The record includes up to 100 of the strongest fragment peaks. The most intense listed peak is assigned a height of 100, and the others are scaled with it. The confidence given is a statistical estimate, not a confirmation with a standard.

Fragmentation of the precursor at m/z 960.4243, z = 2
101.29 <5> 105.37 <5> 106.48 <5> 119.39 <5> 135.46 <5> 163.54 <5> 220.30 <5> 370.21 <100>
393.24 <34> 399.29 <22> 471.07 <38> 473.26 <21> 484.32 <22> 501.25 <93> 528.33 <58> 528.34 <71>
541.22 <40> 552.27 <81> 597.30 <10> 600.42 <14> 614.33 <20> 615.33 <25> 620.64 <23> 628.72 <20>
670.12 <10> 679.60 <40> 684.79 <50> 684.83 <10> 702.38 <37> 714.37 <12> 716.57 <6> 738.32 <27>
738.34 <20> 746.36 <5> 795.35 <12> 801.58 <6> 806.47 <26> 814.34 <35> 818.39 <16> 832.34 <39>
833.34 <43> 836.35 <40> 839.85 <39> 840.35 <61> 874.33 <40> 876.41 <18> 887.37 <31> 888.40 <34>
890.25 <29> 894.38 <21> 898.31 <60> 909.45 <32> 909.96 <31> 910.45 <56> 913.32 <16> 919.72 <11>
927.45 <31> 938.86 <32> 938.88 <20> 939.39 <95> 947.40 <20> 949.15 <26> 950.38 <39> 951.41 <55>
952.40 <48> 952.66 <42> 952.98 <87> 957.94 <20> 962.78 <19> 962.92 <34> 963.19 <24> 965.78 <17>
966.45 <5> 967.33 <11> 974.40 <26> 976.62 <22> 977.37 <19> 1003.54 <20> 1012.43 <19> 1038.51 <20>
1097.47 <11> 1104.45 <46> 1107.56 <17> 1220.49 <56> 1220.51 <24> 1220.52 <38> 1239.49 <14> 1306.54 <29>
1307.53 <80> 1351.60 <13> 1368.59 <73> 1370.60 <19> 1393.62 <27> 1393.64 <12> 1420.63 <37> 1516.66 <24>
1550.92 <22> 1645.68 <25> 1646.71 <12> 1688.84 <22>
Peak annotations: 552.27 = y4; 738.32 = y6 +AD; 1104.45 = y9 +HND; 1306.54 = y11 +SD; 839.85 = y14(2+) +QMI; 370.21 = b3 +(+57.02)-LAQ; 501.25 = b4 +M; 614.33 = b5 +I; 1368.59 = b12; 684.79 = b12(2+); 887.37 = b15(2+) +FEE; 836.35 = y7-NH3; 950.38 = y8-NH3; 597.30 = b5-NH3; 814.34 = b14-NH3(2+); 951.41 = p-H2O(2+); 840.35 = y14(2+)+i
Possible identities: {"(+57.02)-LAQMISDHNDADFEEK": 0.45}

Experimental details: Organism(s): Homo sapiens. The digestion used trypsin.